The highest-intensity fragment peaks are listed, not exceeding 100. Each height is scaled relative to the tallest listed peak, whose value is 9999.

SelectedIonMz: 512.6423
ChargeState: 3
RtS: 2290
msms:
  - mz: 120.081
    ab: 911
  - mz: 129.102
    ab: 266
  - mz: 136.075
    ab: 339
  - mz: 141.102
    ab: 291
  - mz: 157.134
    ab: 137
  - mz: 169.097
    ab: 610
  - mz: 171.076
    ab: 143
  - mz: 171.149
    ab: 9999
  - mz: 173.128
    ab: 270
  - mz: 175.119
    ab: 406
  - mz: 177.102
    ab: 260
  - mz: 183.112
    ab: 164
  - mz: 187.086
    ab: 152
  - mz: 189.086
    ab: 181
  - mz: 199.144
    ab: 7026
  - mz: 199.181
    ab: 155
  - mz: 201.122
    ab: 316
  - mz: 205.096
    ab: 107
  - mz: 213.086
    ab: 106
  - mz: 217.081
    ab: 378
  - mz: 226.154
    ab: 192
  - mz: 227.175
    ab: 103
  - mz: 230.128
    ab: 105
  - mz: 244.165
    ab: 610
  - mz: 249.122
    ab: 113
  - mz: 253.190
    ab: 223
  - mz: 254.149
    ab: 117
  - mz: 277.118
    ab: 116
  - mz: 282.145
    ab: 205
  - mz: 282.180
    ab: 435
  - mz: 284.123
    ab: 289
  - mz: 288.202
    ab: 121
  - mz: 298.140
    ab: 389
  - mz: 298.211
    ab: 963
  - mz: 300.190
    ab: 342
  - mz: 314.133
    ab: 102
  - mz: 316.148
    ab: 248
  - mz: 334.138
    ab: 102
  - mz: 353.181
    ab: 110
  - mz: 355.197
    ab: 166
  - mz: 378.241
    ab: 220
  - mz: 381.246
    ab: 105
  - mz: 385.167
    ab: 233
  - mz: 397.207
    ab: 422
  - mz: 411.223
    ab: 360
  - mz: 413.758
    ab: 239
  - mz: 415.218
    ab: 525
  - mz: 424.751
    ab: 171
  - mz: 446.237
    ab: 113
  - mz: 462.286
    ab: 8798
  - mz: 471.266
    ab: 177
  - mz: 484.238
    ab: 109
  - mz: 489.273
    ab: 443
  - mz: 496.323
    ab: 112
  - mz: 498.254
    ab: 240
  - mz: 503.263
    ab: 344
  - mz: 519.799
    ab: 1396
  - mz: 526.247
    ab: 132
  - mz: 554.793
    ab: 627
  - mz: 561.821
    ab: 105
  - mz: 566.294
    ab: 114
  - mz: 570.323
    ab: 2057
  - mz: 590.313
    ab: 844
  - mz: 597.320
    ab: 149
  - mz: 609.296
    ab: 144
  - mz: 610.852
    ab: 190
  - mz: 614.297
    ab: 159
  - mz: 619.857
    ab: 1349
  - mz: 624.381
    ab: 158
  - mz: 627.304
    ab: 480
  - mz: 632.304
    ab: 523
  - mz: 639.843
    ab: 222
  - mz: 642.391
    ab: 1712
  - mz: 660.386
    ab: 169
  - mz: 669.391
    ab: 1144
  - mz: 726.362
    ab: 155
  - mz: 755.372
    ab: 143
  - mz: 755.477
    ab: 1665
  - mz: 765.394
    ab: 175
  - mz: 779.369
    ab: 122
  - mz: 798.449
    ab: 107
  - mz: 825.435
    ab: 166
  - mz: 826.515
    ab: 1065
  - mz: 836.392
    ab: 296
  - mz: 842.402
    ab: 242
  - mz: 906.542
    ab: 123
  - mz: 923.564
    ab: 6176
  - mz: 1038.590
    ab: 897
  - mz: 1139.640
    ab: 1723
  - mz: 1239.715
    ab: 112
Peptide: VVVVTDPALEPKLR
Match confidence: secure
Modified residues: none
Molecular formula: C70H122N18O20
Theoretical neutral mass: 1534.9083 Da
Error: -2.1 ppm
Bond coverage: 10 of 13
Observed mass: 1534.905 Da
Peak identities:
mz,ion
141.102,int PA-CO
169.097,int PA
171.149,a2
173.128,int VT-CO
175.119,y1
183.112,int VT-H2O
189.086,int TD-CO
199.144,b2
201.122,int VT
213.086,int DP
217.081,int TD
226.154,int PK
282.180,int PAL
284.123,int DPA
288.202,y2
298.140,int VTD-H2O
298.211,b3
300.190,int VVT
314.133,int TDP
316.148,int VTD
355.197,int EPK
378.241,y6 2+
397.207,int DPAL
411.223,int PALE
413.758,y7 2+
415.218,int VVTD
462.286,y8 2+
496.323,y4-NH3
519.799,y9 2+
570.323,y10 2+
610.852,y11-H2O 2+
619.857,y11 2+
624.381,y5-H2O
642.391,y5
660.386,y12-H2O 2+
669.391,y12 2+
755.477,y6
826.515,y7
906.542,y8-NH3
923.564,y8
1038.590,y9
1139.640,y10

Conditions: Organism(s): Homo sapiens. Digestion protease: trypsin. MS2 fragmentation method: HCD.